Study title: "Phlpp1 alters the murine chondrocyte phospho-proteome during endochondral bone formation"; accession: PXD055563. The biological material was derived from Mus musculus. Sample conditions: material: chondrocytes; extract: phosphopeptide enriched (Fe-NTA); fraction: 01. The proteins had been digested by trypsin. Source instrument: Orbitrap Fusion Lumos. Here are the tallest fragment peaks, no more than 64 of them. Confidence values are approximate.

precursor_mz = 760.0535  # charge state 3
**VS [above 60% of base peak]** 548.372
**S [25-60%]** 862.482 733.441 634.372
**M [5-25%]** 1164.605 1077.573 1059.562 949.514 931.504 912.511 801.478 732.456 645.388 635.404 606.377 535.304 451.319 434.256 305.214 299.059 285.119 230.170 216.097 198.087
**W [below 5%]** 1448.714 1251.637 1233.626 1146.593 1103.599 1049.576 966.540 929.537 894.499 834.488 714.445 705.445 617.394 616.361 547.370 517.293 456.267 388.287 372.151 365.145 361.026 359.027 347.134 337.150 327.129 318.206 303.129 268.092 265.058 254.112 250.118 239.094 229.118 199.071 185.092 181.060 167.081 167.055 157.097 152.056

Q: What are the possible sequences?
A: [+304.2071]-ETVVESQSSQS[+79.9663]PSPK[+304.2071]
Match probability: 0.99

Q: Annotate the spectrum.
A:
451.319  y1
548.372  y2
635.404  y3
318.206  y3 2+
732.456  y4
434.256  b1
535.304  b2
634.372  b3
733.441  b4
862.482  b5
949.514  b6
1077.573  b7
1164.605  b8
1251.637  b9
617.394  y3-H2O
714.445  y4-H2O
801.478  y5-H3PO4
929.537  y6-H3PO4
1103.599  y8-H3PO4
517.293  b2-H2O
616.361  b3-H2O
931.504  b6-H2O
1059.562  b7-H2O
1146.593  b8-H2O
1233.626  b9-H2O
1448.714  b11-H3PO4
606.377  a3
705.445  a4
834.488  a5
1049.576  a7
157.097  internal PS-CO
167.081  internal PS-H2O
185.092  internal PS
198.087  internal SQ-H2O
216.097  internal SQ
229.118  internal VE
265.058  internal S[+79.9663]P
285.119  internal SQS-H2O
303.129  internal SQS
305.214  cleaved tag

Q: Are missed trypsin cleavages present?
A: Zero.